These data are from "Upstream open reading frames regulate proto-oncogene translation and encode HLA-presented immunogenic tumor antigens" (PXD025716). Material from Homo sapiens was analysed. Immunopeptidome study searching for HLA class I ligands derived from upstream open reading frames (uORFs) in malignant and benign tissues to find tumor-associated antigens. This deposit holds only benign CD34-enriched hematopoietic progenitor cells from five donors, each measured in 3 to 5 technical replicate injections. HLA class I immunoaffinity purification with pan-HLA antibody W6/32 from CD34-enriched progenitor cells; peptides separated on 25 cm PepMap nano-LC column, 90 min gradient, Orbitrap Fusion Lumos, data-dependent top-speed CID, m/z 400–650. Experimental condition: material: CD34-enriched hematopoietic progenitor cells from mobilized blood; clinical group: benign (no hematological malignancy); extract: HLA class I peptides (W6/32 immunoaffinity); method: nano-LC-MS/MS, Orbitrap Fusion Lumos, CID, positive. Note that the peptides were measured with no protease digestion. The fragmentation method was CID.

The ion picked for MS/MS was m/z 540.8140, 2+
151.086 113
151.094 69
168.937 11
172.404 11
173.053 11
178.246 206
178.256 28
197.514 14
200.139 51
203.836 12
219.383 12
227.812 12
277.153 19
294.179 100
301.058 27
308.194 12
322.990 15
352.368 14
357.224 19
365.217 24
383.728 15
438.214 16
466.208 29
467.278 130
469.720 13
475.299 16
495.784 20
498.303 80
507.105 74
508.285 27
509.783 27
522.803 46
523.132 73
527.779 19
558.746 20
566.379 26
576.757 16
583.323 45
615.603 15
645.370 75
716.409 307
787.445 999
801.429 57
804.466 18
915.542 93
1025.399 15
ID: RVIEFAAKF
Confidence: confident, 99%
Elemental formula: C52H81N13O12
Monoisotopic mass: 1079.6128 Da
Bond coverage: 5 of 8
Protein: Condensin complex subunit 3 (NCAPG, Q9BPX3)
Location: 67-75
Measured neutral mass: 1079.613 Da
Order not fixed by the main ion series: R1-E4
Interpreted peaks: 294.18 [y2], 365.22 [y3], 583.32 [y5], 498.30 [b4], 645.37 [b5], 716.41 [b6], 787.45 [b7], 915.54 [b8], 277.15 [y2-NH3], 200.14 [internal AK]